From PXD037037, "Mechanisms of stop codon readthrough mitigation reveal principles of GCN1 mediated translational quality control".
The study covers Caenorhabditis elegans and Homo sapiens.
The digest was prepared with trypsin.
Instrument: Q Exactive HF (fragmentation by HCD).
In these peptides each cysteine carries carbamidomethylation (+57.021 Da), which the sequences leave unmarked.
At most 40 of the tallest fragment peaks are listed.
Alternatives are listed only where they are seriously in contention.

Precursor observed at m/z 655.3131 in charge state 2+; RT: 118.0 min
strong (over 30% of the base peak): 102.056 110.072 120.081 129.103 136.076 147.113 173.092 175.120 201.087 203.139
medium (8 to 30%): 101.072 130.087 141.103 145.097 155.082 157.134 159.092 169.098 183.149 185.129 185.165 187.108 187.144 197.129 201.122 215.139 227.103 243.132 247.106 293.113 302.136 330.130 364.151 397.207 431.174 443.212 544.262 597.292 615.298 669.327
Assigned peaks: y2+ (203.139), b2+ (173.092), b3+ (302.136), b4+ (431.174), b5+ (544.262), b6+ (615.298), y2-H2O+ (185.129), b2-H2O+ (155.082), b6-H2O+ (597.292), a2+ (145.097), AEE internal (330.130), AYE internal (364.151), AEEL internal (443.212), E immonium (102.056), Y immonium (136.076)
Likeliest peptide: TAEELAYEAELA
Confidence: 0.99
Explained intensity: 45%
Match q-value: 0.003
Species: Caenorhabditis elegans
Measured neutral mass: 1308.612 Da
Cleavage: one end was not made by the enzyme